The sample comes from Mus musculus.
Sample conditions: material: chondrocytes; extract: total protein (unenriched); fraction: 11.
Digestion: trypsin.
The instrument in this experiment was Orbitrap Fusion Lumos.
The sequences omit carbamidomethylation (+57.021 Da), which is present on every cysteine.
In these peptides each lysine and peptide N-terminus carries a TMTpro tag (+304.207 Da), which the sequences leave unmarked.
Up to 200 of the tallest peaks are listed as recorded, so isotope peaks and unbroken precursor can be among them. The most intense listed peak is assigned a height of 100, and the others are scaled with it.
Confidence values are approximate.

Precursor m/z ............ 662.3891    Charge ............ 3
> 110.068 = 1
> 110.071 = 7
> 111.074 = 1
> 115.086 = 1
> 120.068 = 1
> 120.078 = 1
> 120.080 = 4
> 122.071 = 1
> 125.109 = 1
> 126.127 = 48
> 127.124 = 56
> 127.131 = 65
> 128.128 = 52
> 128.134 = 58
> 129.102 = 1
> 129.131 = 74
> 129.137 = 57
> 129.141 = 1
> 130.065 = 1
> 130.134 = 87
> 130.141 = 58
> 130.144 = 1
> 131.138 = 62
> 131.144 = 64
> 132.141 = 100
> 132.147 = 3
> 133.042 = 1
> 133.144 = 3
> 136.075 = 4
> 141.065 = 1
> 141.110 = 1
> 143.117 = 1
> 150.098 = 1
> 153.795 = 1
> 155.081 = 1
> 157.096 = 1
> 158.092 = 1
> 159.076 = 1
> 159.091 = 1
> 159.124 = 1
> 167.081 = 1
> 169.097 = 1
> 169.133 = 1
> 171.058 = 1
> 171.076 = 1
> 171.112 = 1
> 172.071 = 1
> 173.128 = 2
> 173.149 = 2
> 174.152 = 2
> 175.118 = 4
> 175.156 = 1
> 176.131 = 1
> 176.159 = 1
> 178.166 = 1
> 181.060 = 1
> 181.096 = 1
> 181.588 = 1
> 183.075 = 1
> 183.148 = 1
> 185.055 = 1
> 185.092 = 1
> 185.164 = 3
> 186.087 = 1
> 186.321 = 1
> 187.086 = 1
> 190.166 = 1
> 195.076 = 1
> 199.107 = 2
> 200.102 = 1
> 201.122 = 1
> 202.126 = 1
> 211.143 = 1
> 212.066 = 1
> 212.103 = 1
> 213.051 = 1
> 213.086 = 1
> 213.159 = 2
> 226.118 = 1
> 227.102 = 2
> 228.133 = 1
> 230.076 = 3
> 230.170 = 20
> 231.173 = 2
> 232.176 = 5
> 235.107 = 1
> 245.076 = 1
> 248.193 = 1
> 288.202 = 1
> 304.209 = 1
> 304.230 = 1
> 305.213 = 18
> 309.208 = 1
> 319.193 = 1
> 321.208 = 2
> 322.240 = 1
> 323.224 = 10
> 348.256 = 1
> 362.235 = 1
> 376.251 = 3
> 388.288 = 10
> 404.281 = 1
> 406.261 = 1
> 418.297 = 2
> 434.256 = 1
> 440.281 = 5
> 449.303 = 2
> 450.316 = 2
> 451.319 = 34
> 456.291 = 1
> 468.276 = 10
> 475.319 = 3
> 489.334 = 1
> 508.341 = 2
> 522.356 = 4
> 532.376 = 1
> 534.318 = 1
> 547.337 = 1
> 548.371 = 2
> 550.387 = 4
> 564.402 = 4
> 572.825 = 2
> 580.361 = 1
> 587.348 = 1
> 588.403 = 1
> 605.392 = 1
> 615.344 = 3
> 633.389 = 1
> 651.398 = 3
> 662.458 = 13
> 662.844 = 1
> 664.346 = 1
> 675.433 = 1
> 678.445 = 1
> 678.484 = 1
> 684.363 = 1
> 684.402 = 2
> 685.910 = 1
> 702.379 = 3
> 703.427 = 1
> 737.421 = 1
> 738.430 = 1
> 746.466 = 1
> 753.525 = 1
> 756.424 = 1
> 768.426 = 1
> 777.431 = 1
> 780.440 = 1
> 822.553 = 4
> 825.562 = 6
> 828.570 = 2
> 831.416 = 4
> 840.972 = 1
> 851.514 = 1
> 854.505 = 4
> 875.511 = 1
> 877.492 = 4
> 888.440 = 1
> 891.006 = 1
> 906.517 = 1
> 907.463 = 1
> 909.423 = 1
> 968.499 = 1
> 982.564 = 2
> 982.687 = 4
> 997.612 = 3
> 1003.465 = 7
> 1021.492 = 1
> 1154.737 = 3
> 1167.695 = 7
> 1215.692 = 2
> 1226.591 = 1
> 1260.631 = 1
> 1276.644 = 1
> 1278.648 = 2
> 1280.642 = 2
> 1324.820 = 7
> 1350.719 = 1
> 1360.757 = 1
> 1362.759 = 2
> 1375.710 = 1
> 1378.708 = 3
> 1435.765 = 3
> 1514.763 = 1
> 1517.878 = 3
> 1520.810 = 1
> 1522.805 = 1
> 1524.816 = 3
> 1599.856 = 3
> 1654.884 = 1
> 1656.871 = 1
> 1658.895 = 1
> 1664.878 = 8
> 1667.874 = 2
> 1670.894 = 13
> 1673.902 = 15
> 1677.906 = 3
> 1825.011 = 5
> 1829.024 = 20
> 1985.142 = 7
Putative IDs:
- YFSEGDKVK - 0.99
PTMs: only the fixed ones; Molecular formula: C73[13C]21H148N14[15N]6O25; Calculated monoisotopic mass: 1984.1451 Da; Matched intensity: 73%; Bond coverage: 8 of 8; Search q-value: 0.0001; Protein: Inosine-5'-monophosphate dehydrogenase 1 (Impdh1, P50096); Position in protein: 430-438; Species: Mus musculus
Fragment matches: 120.08 Imm-F; 126.13 reporter ion; 127.12 reporter ion; 127.13 reporter ion; 128.13 reporter ion; 128.13 reporter ion; 129.13 reporter ion; 129.14 reporter ion; 129.14 reporter ion; 130.13 reporter ion; 130.14 reporter ion; 130.14 reporter ion; 131.14 reporter ion; 131.14 reporter ion; 132.14 reporter ion; 132.15 reporter ion; 133.14 reporter ion; 136.08 Imm-Y; 305.21 intact tag; 440.28 a1; 451.32 y1; 468.28 b1; 532.38 y2-H2O; 550.39 y2; 587.35 a2; 615.34 b2; 633.39 y6-H2O^2+; 684.36 b3-H2O; 685.91 y7^2+; 702.38 b3; 831.42 b4; 888.44 b5; 982.69 y3; 1003.47 b6; 1154.74 y5; 1435.77 b7; 1517.88 y8; 1985.14 precursor